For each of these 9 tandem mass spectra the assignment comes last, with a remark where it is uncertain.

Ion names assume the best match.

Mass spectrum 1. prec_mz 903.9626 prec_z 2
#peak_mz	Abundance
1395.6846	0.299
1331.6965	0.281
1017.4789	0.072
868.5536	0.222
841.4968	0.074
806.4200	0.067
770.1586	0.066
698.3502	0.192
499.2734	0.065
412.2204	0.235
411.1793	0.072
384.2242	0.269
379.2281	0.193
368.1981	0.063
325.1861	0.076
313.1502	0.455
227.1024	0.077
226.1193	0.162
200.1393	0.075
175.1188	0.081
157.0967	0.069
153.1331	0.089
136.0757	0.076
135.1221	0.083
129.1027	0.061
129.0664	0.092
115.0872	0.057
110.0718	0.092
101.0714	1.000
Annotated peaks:
mz,ion
153.1331,y1 +K(+6)
379.2281,y3 +PE
1395.6846,y12
698.3502,y12(2+)
313.1502,b3 +SPQ
412.2204,b4 +V
135.1221,y1-H2O
1331.6965,y12-CH4SO
157.0967,a2
384.2242,a4
325.1861,PQV internal
101.0714,immonium Q
Interpretation: SPQVPAAQQM(ox)LNFPEK(+6)
Estimated confidence: 75%

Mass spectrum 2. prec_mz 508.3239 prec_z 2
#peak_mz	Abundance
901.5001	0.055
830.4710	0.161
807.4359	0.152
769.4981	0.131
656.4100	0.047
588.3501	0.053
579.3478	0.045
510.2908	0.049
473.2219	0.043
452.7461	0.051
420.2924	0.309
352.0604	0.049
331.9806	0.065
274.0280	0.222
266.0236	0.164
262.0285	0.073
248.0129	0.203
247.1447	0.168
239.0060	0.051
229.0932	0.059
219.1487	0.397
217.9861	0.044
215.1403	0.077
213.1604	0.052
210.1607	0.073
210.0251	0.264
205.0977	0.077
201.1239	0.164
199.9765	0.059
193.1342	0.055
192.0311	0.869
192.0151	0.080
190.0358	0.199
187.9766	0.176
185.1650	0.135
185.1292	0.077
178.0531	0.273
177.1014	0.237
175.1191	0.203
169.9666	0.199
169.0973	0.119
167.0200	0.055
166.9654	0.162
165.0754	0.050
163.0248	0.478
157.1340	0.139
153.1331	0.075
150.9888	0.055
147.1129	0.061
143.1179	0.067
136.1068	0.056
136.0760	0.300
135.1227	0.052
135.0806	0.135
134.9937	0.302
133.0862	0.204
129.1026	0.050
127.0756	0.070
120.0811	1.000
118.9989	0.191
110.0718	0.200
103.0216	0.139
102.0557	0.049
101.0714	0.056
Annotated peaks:
mz,ion
153.1331,y1 +K(+6)
420.2924,y4 +PAV
769.4981,y7 +LVH
247.1447,b2 +FV
135.1227,y1-H2O
136.1068,y1-NH3
219.1487,a2
110.0718,immonium H
120.0811,immonium F
Interpretation: FVLVHPAVK(+6)
Estimated confidence: 55%

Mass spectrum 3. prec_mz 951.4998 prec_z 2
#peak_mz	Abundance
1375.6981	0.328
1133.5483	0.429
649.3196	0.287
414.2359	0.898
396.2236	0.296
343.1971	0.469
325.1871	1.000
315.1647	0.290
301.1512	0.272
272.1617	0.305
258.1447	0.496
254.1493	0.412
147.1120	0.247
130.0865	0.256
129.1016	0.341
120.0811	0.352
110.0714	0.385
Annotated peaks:
mz,ion
147.1120,y1 +K
649.3196,y5
1133.5483,y9
1375.6981,y11 +LE
272.1617,b3 +ASL
343.1971,b4 +A
414.2359,b5 +A
129.1016,y1-H2O
130.0865,y1-NH3
258.1447,y2-NH3
254.1493,b3-H2O
325.1871,b4-H2O
396.2236,b5-H2O
110.0714,immonium H
120.0811,immonium F
Interpretation: ASLAAILEHSLFSTE(cam)QK
Estimated confidence: 35%

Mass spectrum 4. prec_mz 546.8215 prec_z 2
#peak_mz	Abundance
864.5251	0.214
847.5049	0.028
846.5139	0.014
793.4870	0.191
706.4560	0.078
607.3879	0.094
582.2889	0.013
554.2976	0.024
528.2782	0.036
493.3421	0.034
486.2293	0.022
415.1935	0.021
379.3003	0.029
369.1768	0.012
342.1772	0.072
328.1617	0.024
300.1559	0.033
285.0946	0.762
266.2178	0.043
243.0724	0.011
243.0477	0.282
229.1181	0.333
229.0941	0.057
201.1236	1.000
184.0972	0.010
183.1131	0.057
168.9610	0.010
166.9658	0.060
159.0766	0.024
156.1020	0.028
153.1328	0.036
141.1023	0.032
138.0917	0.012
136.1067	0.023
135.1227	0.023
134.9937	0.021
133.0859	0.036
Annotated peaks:
mz,ion
153.1328,y1 +K(+6)
266.2178,y2 +L
379.3003,y3 +L
493.3421,y4 +N
607.3879,y5 +N
706.4560,y6 +V
793.4870,y7 +S
864.5251,y8 +A
229.1181,b2 +DL
300.1559,b3 +A
135.1227,y1-H2O
136.1067,y1-NH3
846.5139,y8-H2O
847.5049,y8-NH3
369.1768,b4-H2O
582.2889,b6-H2O
201.1236,a2
159.0766,AS internal
229.0941,NN internal
328.1617,VNN internal
342.1772,NNL internal
415.1935,SVNN internal
Interpretation: DLASVNNLLK(+6)
Estimated confidence: 99%
PTMs: a heavy SILAC label on K10
Explained intensity: 63%
Bond coverage: 8 of 9
Source protein: Spectrin alpha chain, non-erythrocytic 1 (Sptan1, P16546)

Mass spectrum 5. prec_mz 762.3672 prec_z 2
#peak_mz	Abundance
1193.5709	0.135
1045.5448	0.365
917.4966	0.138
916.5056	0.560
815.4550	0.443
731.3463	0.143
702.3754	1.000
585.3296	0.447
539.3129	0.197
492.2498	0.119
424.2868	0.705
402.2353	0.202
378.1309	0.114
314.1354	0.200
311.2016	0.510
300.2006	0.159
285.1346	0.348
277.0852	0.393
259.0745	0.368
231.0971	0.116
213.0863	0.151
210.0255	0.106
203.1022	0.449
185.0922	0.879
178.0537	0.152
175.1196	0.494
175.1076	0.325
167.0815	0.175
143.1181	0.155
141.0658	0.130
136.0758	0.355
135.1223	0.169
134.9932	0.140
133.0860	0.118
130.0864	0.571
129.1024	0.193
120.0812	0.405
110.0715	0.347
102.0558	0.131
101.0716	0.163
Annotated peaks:
mz,ion
311.2016,y3 +GTK(+6)
424.2868,y4 +L
539.3129,y5 +D
702.3754,y6 +Y
815.4550,y7 +I
916.5056,y8 +T
1045.5448,y9 +E
203.1022,b2 +TT
135.1223,y1-H2O
185.0922,b2-H2O
314.1354,b3-H2O
175.1076,a2
213.0863,TE-H2O internal
231.0971,TE internal
259.0745,EM(ox)-H2O internal
277.0852,EM(ox) internal
378.1309,TEM(ox) internal
102.0558,immonium E
136.0758,immonium Y
Interpretation: TTEM(ox)ETIYDLGTK(+6)
Estimated confidence: 99%
PTMs: oxidation on M4 and a heavy SILAC label on K13
Explained intensity: 61%
Bond coverage: 8 of 12
Source protein: RuvB-like 2 (Ruvbl2, Q9WTM5)

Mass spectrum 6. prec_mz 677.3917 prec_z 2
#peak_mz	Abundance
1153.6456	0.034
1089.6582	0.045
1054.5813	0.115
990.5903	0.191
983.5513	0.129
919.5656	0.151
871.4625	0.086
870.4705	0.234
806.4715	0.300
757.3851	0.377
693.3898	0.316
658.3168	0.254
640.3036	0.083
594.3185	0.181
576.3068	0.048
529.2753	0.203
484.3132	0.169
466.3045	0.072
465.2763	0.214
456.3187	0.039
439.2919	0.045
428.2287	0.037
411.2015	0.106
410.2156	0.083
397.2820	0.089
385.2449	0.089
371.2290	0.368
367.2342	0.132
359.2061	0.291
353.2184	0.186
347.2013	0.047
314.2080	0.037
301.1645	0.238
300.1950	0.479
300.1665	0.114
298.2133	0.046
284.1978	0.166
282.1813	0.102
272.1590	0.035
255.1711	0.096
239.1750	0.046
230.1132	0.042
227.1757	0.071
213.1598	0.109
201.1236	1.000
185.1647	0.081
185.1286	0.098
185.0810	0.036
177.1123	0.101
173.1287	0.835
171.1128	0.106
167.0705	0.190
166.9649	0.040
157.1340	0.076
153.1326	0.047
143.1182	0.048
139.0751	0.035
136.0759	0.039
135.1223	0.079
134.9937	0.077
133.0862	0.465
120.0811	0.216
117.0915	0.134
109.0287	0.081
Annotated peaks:
mz,ion
153.1326,y1 +K(+6)
300.1665,y2 +M(ox)
428.2287,y3 +Q
529.2753,y4 +T
658.3168,y5 +E
757.3851,y6 +V
870.4705,y7 +L
983.5513,y8 +L
1054.5813,y9 +A
201.1236,b2 +SL
300.1950,b3 +V
371.2290,b4 +A
484.3132,b5 +L
135.1223,y1-H2O
410.2156,y3-H2O
411.2015,y3-NH3
465.2763,y4-CH4SO
594.3185,y5-CH4SO
640.3036,y5-H2O
693.3898,y6-CH4SO
806.4715,y7-CH4SO
990.5903,y9-CH4SO
1089.6582,y10-CH4SO
282.1813,b3-H2O
353.2184,b4-H2O
466.3045,b5-H2O
173.1287,a2
456.3187,a5
143.1182,VA-CO internal
157.1340,AL-CO internal
171.1128,VA internal
185.1286,AL internal
185.1647,LV-CO internal
213.1598,LV internal
227.1757,LL internal
230.1132,TQ internal
284.1978,LVA internal
298.2133,ALL internal
397.2820,LVAL internal
Interpretation: SLVALLVETQM(ox)K(+6)
Estimated confidence: 99%
PTMs: oxidation on M11 and a heavy SILAC label on K12
Explained intensity: 72%
Bond coverage: 10 of 11

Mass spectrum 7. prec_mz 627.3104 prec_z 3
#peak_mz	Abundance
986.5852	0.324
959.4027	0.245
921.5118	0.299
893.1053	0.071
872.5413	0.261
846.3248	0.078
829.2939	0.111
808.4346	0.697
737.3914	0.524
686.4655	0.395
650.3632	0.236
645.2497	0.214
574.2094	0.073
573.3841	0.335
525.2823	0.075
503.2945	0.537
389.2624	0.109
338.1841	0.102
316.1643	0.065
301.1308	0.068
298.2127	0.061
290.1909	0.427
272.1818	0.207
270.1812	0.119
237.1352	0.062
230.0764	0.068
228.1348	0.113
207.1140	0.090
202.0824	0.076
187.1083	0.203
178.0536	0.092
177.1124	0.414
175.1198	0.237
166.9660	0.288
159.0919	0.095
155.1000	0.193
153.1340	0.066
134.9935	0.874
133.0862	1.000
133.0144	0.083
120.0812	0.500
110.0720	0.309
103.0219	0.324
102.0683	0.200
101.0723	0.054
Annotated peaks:
mz,ion
175.1198,y1 +R
503.2945,y5
650.3632,y6 +F
737.3914,y7 +S
808.4346,y8 +A
921.5118,y9 +L
230.0764,b2 +(cam)-GD
574.2094,b5 +TDQ
645.2497,b6 +A
846.3248,b8 +SN
959.4027,b9 +I
316.1643,y3-NH3
829.2939,b8-NH3
202.0824,a2
298.2127,ILA internal
101.0723,immonium Q
120.0812,immonium F
Interpretation: (cam)-GDTDQASNILASFGLSAR
Estimated confidence: 50%
Could also be: GD(cam)TDQASNILASFGLSAR, 15%
Localization is not certain.

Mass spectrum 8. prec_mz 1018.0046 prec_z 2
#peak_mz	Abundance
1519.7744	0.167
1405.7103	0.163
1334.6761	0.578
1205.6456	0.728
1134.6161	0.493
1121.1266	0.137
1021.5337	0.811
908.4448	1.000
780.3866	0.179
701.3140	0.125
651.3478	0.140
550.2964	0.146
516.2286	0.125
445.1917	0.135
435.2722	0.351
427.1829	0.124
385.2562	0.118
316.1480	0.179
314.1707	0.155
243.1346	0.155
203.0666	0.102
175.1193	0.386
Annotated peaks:
mz,ion
175.1193,y1 +R
435.2722,y3 +FL
550.2964,y4 +D
651.3478,y5 +T
780.3866,y6 +E
908.4448,y7 +Q
1021.5337,y8 +I
1134.6161,y9 +L
1205.6456,y10 +A
1334.6761,y11 +E
1405.7103,y12 +A
1519.7744,y13 +N
203.0666,b2 +SD
316.1480,b3 +L
445.1917,b4 +E
516.2286,b5 +A
701.3140,b7 +NA
427.1829,b4-H2O
243.1346,LE internal
314.1707,LEA internal
Interpretation: SDLEANAEALIQETDFLR
Estimated confidence: 75%

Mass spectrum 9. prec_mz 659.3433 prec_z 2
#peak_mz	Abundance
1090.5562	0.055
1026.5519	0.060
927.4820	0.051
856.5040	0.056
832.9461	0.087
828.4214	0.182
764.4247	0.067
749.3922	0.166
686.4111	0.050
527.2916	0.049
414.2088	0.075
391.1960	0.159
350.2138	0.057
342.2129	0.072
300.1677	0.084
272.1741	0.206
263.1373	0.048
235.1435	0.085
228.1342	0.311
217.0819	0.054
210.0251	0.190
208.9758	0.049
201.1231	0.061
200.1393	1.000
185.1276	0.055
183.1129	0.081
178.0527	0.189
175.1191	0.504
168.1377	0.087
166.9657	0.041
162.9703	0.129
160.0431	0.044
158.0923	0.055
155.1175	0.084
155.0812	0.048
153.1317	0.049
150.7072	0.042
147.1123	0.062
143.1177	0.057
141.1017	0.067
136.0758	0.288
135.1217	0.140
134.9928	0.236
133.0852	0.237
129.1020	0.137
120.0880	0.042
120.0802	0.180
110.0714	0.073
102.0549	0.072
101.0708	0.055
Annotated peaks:
mz,ion
153.1317,y1 +K(+6)
300.1677,y2 +M(ox)
414.2088,y3 +N
527.2916,y4 +L
828.4214,y7 +SDV
927.4820,y8 +V
1090.5562,y9 +Y
228.1342,b2 +NI
391.1960,b3 +Y
135.1217,y1-H2O
350.2138,y3-CH4SO
764.4247,y7-CH4SO
1026.5519,y9-CH4SO
200.1393,a2
136.0758,immonium Y
Interpretation: NIYVSDVLNM(ox)K(+6)
Estimated confidence: 99%
PTMs: oxidation on M10 and a heavy SILAC label on K11
Explained intensity: 42%
Bond coverage: 7 of 10
Source protein: LINE-1 type transposase domain-containing protein 1 (L1td1, Q587J6)

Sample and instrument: The sample material stems from Mus musculus. The study asks whether TET1 has catalytic activity-independent functions at bivalent genes in mouse embryonic stem cells by mapping its protein interactome. FLAG-tagged TET1 immunoprecipitates were compared with empty-vector immunoprecipitates by SILAC, in two label-swapped biological replicates. The sample: material: embryonic stem cells; silac mix: Tet1 FLAG IP (light) vs empty vector IP (heavy). Digested with trypsin. Data were collected with HCD fragmentation on LTQ Orbitrap Velos.